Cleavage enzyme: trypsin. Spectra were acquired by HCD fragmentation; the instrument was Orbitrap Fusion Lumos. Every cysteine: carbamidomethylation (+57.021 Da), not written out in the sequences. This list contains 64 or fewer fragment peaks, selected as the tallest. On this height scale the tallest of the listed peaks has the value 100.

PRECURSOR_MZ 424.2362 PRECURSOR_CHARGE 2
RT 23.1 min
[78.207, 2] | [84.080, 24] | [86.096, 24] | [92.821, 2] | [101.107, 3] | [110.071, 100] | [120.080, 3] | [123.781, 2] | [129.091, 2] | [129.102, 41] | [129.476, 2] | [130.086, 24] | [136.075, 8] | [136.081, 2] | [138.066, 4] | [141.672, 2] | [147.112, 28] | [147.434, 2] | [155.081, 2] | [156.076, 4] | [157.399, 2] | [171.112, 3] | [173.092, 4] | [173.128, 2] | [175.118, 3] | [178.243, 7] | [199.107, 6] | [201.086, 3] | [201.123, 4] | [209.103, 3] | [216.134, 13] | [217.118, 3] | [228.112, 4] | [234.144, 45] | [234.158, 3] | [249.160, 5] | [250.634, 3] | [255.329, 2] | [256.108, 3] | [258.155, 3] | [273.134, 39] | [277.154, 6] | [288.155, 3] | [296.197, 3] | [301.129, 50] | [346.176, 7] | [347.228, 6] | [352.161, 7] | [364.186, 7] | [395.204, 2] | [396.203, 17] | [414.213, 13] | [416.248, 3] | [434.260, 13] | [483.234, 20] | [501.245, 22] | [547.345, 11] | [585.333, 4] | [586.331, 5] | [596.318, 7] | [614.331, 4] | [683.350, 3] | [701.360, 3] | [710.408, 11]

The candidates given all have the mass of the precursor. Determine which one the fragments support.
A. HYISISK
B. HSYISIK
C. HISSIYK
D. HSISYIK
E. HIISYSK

A, which is HYISISK. Series b and y, matched ions: 11 for A, 5 for B, 3 for C, 3 for D and 5 for E.

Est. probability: 0.99
Fragment ions:
147.112  y(1)
234.144  y(2)
347.228  y(3)
434.260  y(4)
547.345  y(5)
710.408  y(6)
301.129  b(2)
414.213  b(3)
501.245  b(4)
614.331  b(5)
701.360  b(6)
129.102  y(1)-18
130.086  y(1)-17
216.134  y(2)-18
217.118  y(2)-17
416.248  y(4)-18
396.203  b(3)-18
483.234  b(4)-18
596.318  b(5)-18
683.350  b(6)-18
273.134  a(2)
586.331  a(5)
173.128  internal-IS-28
201.123  internal-IS
249.160  internal-YI-28
277.154  internal-YI
288.155  internal-SIS
346.176  internal-YIS-18
364.186  internal-YIS
84.080  imm K-17
86.096  imm L/I
101.107  imm K
110.071  imm H
136.075  imm Y